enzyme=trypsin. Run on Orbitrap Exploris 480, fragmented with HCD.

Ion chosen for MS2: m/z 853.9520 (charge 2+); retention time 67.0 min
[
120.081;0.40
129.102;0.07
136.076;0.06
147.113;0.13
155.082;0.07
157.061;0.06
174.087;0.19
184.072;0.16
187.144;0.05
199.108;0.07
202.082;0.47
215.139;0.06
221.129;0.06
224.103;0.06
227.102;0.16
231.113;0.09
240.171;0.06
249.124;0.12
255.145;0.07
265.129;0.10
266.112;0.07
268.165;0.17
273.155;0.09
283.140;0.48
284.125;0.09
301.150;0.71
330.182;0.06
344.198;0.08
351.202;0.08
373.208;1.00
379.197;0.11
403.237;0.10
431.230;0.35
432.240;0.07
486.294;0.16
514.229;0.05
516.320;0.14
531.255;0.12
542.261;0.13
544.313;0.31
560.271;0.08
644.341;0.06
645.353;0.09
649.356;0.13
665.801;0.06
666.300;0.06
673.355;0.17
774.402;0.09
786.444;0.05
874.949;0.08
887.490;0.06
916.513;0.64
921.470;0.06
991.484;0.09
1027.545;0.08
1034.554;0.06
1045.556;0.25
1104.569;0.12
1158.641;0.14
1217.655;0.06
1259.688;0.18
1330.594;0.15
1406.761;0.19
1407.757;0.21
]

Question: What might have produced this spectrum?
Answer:
  NSVFTIEPGIYIPEK | 0.99

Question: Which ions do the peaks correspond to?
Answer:
ion	m/z
y3	373.208
b3	301.150
y8	916.513
b3-18	283.140
b2	202.082
imm F	120.081
int. PGIY	431.230
int. PGIYI	544.313
y9	1045.556
y12 iso1	1407.757
y12	1406.761
a2	174.087
y11	1259.688
int. PGI	268.165
b2-18	184.072
y4	486.294
int. EP	227.102
y10	1158.641
y1	147.113
y5	649.356
int. FT	249.124
b5-18	531.255
a3	273.155
int. FT-18	231.113
b3-17	284.125
y9-18	1027.545
int. EP-28	199.108
y1-18	129.102
int. PG	155.082
imm Y	136.076
b6-18	644.341
int. TI	215.139
int. FT-28	221.129
int. TI-28	187.144

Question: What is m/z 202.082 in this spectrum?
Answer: m/z 202.082 = b2; the first 2 residues (NS), charge 1+.

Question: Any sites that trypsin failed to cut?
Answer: Zero missed sites.